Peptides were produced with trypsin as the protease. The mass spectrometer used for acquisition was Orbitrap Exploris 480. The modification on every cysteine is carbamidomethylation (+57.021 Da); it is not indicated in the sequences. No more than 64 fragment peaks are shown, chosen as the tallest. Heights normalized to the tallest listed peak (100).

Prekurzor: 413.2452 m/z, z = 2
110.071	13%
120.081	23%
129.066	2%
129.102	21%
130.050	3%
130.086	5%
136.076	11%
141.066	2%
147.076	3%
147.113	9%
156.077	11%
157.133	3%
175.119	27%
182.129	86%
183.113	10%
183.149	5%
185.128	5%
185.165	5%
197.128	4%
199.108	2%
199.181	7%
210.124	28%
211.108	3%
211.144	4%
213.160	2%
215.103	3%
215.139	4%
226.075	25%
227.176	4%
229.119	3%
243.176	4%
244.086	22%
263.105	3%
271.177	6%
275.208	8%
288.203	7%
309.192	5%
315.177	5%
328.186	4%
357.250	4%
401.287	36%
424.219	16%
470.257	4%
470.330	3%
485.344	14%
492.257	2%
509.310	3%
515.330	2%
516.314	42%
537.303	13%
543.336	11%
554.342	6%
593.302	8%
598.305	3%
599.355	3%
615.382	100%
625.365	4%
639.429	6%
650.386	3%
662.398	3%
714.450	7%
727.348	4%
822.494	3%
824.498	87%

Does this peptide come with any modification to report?
Affirmative: cyclisation to pyroglutamate on the N-terminus.

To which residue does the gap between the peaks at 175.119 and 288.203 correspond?
With a residue mass of 113.084, leucine or isoleucine (L/I) matches the gap of 113.084.

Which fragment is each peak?
175.12 is y1; 183.11 is a2; 211.11 is b2; 271.18 is y2-NH3; 288.20 is y2; 328.19 is internal-VDL; 401.29 is y3; 516.31 is y4; 615.38 is y5; 714.45 is y6

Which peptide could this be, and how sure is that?
[Gln->pyro-Glu]-QVVDLIR, 0.99